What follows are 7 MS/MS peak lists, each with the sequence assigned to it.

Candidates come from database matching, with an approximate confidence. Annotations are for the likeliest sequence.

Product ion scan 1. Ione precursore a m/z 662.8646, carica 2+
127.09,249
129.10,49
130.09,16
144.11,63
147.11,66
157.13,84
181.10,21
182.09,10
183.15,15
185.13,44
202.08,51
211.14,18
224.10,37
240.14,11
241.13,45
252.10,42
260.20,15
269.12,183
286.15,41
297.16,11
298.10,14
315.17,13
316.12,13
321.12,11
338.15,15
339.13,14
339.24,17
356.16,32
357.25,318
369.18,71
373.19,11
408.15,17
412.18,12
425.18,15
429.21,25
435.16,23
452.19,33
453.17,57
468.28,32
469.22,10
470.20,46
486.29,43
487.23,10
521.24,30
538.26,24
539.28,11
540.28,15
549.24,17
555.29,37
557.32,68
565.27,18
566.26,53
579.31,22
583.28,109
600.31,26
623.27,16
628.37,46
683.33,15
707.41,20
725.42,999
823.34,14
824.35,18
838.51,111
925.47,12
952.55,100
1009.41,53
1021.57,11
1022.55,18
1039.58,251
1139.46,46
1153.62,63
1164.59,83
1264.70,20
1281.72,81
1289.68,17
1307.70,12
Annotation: 129.10 [y1-H2O] | 130.09 [y1-NH3] | 144.11 [a1] | 147.11 [y1] | 183.15 [int(LP-CO)] | 202.08 [int(NS)] | 211.14 [int(LP)] | 240.14 [int(PAA)] | 260.20 [y2] | 269.12 [b2-NH3] | 286.15 [b2] | 297.16 [int(SNL-H2O)] | 315.17 [int(SNL)] | 316.12 [int(NSN)] | 339.24 [y3-H2O] | 356.16 [b3-NH3] | 357.25 [y3] | 369.18 [int(PAAE)] | 373.19 [b3] | 429.21 [int(NSNL)] | 468.28 [y4-H2O] | 470.20 [b4-NH3] | 486.29 [y4] | 487.23 [b4] | 579.31 [int(PAAEPL)] | 583.28 [b5-NH3] | 600.31 [b5] | 628.37 [y6] | 707.41 [y7-H2O] | 725.42 [y7] | 838.51 [y8] | 952.55 [y9] | 1021.57 [y10-H2O] | 1022.55 [y10-NH3] | 1039.58 [y10] | 1153.62 [y11]
Candidate peptides:
1) K[Carbamyl]NSNLPAAEPLK | 90%
PTMs: carbamylation on K1

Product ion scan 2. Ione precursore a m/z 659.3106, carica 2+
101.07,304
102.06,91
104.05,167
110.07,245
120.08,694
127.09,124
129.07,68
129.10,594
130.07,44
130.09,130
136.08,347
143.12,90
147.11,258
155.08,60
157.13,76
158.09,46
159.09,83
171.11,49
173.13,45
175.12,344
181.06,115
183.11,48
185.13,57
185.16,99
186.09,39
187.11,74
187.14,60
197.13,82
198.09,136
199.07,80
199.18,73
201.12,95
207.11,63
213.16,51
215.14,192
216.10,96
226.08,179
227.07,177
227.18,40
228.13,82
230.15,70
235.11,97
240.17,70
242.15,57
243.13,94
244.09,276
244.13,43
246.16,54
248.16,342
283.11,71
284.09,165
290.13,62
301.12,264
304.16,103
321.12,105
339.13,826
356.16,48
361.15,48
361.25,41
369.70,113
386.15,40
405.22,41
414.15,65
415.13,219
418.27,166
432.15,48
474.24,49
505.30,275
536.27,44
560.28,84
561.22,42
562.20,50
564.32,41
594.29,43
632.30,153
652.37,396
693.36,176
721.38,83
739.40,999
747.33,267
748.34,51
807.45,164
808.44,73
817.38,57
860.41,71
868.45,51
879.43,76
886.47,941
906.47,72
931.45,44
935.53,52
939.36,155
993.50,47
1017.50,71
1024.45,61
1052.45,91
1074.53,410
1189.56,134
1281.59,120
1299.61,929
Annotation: 101.07 [a1] | 104.05 [imm(M)] | 120.08 [imm(F)] | 129.10 [y1-H2O] | 130.09 [y1-NH3] | 143.12 [int(GL-CO)] | 147.11 [y1] | 171.11 [int(GL)] | 187.14 [int(LT-CO)] | 197.13 [int(LT-H2O)] | 207.11 [int(FS-CO)] | 215.14 [int(LT)] | 216.10 [a2] | 226.08 [b2-H2O] | 227.07 [b2-NH3] | 230.15 [y2-H2O] | 235.11 [int(FS)] | 244.09 [b2] | 248.16 [y2] | 283.11 [b3-H2O] | 284.09 [b3-NH3] | 301.12 [b3] | 361.25 [y3] | 405.22 [int(FSGL)] | 414.15 [b4-H2O] | 415.13 [b4-NH3] | 418.27 [y4] | 432.15 [b4] | 505.30 [y5] | 561.22 [b5-H2O] | 562.20 [b5-NH3] | 652.37 [y6] | 739.40 [y7] | 886.47 [y8] | 1017.50 [y9] | 1052.45 [b10-H2O] | 1074.53 [y10] | 1189.56 [y11]
Candidate peptides:
1) QN[Deamidated]GMFSFSGLTK | 99%
PTMs: deamidation on N2

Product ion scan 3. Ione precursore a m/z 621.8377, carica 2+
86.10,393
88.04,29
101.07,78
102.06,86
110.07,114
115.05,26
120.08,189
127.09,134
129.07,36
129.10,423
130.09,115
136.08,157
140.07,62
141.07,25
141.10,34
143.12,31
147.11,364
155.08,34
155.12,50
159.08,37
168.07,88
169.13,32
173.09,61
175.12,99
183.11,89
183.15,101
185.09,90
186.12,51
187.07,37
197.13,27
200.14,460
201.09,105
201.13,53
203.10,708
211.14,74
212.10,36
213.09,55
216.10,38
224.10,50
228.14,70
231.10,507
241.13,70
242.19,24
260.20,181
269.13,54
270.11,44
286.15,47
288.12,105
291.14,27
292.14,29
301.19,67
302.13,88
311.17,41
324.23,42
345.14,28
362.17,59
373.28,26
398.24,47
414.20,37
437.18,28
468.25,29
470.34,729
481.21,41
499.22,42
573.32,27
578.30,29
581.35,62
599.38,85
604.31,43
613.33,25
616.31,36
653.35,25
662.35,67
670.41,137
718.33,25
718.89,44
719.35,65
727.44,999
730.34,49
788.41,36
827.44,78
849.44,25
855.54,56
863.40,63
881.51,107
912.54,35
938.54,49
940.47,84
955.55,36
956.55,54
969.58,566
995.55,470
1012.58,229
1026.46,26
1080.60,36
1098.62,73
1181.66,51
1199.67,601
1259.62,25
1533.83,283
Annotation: 86.10 [imm(L/I)] | 101.07 [int(GA-CO)] | 102.06 [imm(E)] | 115.05 [int(GG)] | 129.07 [int(GA)] | 129.10 [y1-H2O] | 130.09 [y1-NH3] | 147.11 [y1] | 159.08 [int(EG-CO)] | 173.09 [int(AE-CO)] | 183.15 [int(PL-CO)] | 187.07 [int(EG)] | 201.09 [int(AE)] | 203.10 [a2] | 211.14 [int(PL)] | 213.09 [b2-H2O] | 231.10 [b2] | 242.19 [y2-H2O] | 260.20 [y2] | 270.11 [b3-H2O] | 286.15 [int(GGK[Carbamyl])] | 288.12 [b3] | 324.23 [int(PLL)] | 345.14 [b4] | 373.28 [y3] | 470.34 [y4] | 499.22 [b5-NH3] | 599.38 [y5] | 613.33 [prec-NH3^2+] | 670.41 [y6] | 727.44 [y7] | 881.51 [y8-NH3] | 995.55 [y10-NH3] | 1012.58 [y10]
Candidate peptides:
1) TEGGK[Carbamyl]GAEPLLK | 90%
PTMs: carbamylation on K5

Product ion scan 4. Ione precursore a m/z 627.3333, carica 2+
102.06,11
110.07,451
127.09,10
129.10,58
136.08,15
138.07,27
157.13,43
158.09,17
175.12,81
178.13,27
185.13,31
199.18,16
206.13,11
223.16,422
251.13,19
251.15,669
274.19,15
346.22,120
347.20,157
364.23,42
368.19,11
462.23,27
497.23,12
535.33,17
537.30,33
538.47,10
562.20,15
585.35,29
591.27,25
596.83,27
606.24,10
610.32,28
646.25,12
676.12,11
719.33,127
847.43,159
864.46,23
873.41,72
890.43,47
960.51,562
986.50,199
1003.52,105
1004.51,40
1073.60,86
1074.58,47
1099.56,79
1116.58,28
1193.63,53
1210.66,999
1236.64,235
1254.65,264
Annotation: 102.06 [imm(E)] | 110.07 [imm(H)] | 158.09 [y1-NH3] | 175.12 [y1] | 223.16 [a2] | 251.15 [b2] | 346.22 [b3-H2O] | 347.20 [y3] | 364.23 [b3] | 462.23 [y4] | 535.33 [b4] | 591.27 [y5] | 719.33 [y6] | 873.41 [y7-NH3] | 890.43 [y7] | 986.50 [y8-NH3] | 1003.52 [y8]
Candidate peptides:
1) HLLK[Carbamyl]QEDATR | 90%
PTMs: carbamylation on K4

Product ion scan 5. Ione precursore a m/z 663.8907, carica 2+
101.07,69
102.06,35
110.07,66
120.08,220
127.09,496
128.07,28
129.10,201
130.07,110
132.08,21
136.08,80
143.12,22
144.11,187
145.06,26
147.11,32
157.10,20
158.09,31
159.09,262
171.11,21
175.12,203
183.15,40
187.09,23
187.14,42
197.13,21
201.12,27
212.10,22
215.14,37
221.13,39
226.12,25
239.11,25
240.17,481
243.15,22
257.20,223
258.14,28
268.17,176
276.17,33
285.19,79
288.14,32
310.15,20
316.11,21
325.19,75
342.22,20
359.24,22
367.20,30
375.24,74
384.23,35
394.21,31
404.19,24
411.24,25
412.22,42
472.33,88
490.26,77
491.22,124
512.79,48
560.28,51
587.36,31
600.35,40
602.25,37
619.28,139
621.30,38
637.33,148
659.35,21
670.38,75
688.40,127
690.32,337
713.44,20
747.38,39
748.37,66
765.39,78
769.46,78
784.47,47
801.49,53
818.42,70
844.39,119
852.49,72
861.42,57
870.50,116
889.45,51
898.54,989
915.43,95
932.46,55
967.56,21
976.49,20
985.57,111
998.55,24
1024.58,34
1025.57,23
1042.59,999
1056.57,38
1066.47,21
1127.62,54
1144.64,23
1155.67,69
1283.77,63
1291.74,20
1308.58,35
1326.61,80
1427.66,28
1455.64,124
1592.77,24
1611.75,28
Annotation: 143.12 [int(IG-CO)] | 144.11 [a1] | 145.06 [int(GS)] | 158.09 [y1-NH3] | 171.11 [int(IG)] | 175.12 [y1] | 187.14 [int(IT-CO)] | 197.13 [int(IT-H2O)] | 215.14 [int(IT)] | 257.20 [a2] | 258.14 [int(IGS)] | 268.17 [b2-NH3] | 285.19 [b2] | 325.19 [b3-NH3] | 342.22 [b3] | 359.24 [y3] | 411.24 [b4-H2O] | 412.22 [b4-NH3] | 472.33 [y4] | 512.79 [y10-H2O^2+] | 587.36 [y5] | 670.38 [y6-H2O] | 688.40 [y6] | 801.49 [y7] | 898.54 [y8] | 967.56 [y9-H2O] | 985.57 [y9] | 1024.58 [y10-H2O] | 1025.57 [y10-NH3] | 1042.59 [y10] | 1155.67 [y11]
Candidate peptides:
1) K[Carbamyl]IGSPITDLALR | 90%
PTMs: carbamylation on K1

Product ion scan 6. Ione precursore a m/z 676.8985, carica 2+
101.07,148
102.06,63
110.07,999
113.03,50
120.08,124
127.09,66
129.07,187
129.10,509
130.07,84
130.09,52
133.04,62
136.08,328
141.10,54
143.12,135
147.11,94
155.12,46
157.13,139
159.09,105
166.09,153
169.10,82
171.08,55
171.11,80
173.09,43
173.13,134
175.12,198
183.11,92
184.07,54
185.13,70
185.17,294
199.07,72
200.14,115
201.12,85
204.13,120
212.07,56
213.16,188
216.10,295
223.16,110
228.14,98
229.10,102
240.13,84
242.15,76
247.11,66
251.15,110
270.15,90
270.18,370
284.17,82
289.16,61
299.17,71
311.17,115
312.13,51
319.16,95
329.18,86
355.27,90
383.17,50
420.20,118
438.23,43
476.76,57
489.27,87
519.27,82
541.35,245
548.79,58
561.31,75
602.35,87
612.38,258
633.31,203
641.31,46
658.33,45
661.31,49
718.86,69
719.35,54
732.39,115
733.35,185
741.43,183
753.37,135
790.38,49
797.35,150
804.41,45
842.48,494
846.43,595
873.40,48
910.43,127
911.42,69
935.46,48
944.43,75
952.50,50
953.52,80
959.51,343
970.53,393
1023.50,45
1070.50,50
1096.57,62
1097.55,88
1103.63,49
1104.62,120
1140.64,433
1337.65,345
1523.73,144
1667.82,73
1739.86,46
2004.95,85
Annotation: 101.07 [imm(Q)] | 102.06 [imm(E)] | 175.12 [y1] | 185.17 [a2] | 213.16 [b2] | 270.18 [b3] | 299.17 [int(GLQ)] | 476.76 [y8-H2O^2+] | 541.35 [y4] | 612.38 [y5] | 842.48 [y7] | 970.53 [y8] | 1140.64 [y10]
Candidate peptides:
1) IVGLQTEAPLK[Formyl]R | 90%
PTMs: formylation on K11

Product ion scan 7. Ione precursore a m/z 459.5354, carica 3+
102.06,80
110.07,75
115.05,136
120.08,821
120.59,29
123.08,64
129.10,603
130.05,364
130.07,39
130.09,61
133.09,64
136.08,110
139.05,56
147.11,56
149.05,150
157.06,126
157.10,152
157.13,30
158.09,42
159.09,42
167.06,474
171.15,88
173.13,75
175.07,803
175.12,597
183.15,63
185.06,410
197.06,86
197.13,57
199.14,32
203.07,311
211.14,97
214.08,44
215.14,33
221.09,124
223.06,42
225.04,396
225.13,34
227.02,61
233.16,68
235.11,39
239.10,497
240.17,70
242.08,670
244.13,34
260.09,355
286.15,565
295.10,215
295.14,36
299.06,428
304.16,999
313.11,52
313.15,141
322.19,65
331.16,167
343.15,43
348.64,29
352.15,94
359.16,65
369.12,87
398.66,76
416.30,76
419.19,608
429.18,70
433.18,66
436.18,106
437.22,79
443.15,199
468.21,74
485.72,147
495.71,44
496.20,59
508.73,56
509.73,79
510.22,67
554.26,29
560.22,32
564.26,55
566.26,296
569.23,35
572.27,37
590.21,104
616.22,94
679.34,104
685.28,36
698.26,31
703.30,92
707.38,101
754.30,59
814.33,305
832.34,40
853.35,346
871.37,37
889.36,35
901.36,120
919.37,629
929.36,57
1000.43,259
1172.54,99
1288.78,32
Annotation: 102.06 [imm(E)] | 120.08 [imm(F)] | 129.10 [int(GV-CO)] | 157.10 [int(GV)] | 158.09 [y1-NH3] | 171.15 [int(VV-CO)] | 175.07 [a2] | 175.12 [y1] | 185.06 [b2-H2O] | 199.14 [int(VV)] | 203.07 [b2] | 242.08 [b3-H2O] | 244.13 [int(SGV)] | 260.09 [b3] | 286.15 [y2-H2O] | 304.16 [y2] | 331.16 [a4] | 343.15 [y5-H2O^2+] | 352.15 [y5^2+] | 359.16 [b4] | 443.15 [y3] | 509.73 [y8^2+] | 590.21 [y4] | 703.30 [y5] | 814.33 [y6-H2O] | 832.34 [y6] | 901.36 [y7-H2O] | 919.37 [y7] | 1000.43 [y8-H2O]
Candidate peptides:
1) DSGVVSELFDER with an aluminium ion in place of three protons (+23.958 Da); the site is not settled | 90%

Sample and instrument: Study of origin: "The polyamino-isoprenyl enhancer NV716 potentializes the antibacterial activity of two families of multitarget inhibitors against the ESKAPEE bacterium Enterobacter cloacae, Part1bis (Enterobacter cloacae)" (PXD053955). Organism: Enterobacter cloacae. The proteins underwent trypsin digestion. Run on Q Exactive Plus. Fragment m/z values are singly charged equivalents where a charge could be assigned, and as recorded otherwise.